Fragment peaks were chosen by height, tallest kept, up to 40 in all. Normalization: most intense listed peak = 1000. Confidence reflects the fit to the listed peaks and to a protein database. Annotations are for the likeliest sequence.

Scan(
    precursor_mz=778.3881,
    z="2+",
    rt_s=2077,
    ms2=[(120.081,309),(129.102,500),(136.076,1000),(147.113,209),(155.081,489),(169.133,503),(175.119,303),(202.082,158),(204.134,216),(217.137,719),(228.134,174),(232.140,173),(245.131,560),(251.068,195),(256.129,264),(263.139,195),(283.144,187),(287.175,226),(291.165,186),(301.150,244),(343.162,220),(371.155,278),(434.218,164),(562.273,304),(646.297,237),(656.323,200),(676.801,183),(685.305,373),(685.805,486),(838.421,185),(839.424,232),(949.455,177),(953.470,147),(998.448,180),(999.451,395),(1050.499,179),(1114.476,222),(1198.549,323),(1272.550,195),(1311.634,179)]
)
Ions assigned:
147.113  y1 +K
204.134  y2 +G
291.165  y3 +S
953.470  y8
1198.549  y10 +NM
1311.634  y11 +I
656.323  y11++
245.131  b2 +LM
129.102  y1-H2O
217.137  a2
136.076  Imm-Y
Ranking:
1. LMINMLDRDYSGK 99%
PTMs: none
Elemental formula: C66H110N18O21S2
Calculated mass: 1554.7534 Da
Explained intensity: 36%
Backbone bonds with an ion: 6 of 12
Measured neutral mass: 1554.762 Da
Residues whose order the peaks leave open: L1-M2, N4-M5, L6-Y10

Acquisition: Sample details: organism: Heteractis magnifica; material: tentacle tissue. Protease for the digest: trypsin. Data were collected with HCD fragmentation on Q Exactive.